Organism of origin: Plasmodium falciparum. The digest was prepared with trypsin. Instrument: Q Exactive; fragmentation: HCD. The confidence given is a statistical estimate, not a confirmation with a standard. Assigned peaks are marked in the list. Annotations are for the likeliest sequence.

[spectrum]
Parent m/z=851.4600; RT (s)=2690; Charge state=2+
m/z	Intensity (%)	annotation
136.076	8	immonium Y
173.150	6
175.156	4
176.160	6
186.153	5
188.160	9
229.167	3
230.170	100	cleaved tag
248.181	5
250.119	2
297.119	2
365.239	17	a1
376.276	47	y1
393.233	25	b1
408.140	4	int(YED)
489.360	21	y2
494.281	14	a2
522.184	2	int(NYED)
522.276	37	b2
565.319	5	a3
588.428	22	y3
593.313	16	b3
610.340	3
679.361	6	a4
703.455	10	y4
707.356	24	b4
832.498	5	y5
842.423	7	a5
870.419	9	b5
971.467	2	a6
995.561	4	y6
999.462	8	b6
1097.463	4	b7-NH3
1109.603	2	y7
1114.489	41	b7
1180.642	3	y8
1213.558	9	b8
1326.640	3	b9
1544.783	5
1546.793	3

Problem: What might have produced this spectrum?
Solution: [+229.1629]-YEANYEDVIK[+229.1629]
Est. probability: 99%
Alternatives: none

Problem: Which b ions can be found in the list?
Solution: b1, b2, b3, b4, b5, b6, b7, b8 and b9.